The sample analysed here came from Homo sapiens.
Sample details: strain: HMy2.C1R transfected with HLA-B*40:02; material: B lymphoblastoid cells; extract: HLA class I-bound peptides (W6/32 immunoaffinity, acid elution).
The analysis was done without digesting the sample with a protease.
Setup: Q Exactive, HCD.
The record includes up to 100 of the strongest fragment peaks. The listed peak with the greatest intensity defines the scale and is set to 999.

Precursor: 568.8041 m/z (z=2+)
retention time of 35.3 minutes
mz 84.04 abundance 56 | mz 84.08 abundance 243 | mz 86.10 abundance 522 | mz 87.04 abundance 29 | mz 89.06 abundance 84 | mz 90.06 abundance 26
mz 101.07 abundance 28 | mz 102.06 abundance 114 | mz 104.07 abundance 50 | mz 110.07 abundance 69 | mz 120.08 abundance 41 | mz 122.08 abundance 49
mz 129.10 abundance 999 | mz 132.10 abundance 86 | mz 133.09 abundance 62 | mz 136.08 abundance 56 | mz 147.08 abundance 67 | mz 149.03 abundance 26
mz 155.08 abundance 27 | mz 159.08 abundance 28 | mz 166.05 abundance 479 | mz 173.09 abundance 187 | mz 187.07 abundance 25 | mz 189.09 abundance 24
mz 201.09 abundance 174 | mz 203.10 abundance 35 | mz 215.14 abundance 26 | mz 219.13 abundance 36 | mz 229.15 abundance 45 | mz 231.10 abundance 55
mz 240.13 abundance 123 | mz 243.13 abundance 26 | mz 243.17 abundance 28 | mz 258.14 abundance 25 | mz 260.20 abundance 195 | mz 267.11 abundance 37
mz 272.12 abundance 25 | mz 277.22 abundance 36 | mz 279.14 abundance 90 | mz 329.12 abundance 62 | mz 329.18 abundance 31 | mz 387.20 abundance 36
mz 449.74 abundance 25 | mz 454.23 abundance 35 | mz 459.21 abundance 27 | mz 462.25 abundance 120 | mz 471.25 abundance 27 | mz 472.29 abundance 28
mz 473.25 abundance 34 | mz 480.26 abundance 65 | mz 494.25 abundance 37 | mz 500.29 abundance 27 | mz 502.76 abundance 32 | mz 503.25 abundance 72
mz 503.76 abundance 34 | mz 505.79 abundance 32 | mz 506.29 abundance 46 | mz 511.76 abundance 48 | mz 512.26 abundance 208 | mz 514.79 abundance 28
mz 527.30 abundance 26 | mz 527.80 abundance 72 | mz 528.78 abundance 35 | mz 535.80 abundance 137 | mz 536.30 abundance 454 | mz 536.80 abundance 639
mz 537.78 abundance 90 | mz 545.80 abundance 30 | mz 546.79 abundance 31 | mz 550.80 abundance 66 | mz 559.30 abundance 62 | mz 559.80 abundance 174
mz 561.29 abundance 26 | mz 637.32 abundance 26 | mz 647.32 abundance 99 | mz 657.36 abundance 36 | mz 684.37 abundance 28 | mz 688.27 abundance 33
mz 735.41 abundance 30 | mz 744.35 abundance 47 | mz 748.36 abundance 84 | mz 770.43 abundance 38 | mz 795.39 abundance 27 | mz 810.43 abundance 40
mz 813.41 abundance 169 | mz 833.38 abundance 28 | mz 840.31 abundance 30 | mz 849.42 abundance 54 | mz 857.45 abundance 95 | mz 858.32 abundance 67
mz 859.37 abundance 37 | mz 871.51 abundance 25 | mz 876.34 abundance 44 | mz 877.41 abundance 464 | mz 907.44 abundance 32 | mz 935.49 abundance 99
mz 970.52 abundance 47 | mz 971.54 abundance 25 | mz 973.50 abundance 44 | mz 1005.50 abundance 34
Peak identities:
84.04 imm. E-H2O
84.08 imm. K-NH3
86.10 imm. L/I
102.06 imm. E
132.10 y1
203.10 a2
231.10 b2
243.17 y2-NH3
260.20 y2
387.20 b3
494.25 b8-H2O++
500.29 b4
503.25 b8++
536.80 prec-CH4SO++
559.80 prec-H2O++
637.32 y5
647.32 b5
684.37 b6-CH4SO
748.36 b6
813.41 b7-CH4SO
849.42 a7
877.41 b7
1005.50 b8
Peptide call: TERIM[Oxidation]TEKL [99%]
Modifications: oxidation on M5
Theoretical neutral mass: 1135.5907 Da
Precursor mass error: +2.6 ppm
Intensity explained: 36%
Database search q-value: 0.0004
Organism: Homo sapiens
Precursor neutral mass: 1135.594 Da
Residues the ladder does not order: T1-E2
Likely also present: AEAEKSQLIM[Oxidation], charge 2, m/z 568.29; its peaks: y1 166.05, b2 201.09, b3 272.12, y2 279.14, y6 735.41, b7 744.35, y8 935.49, b9 970.52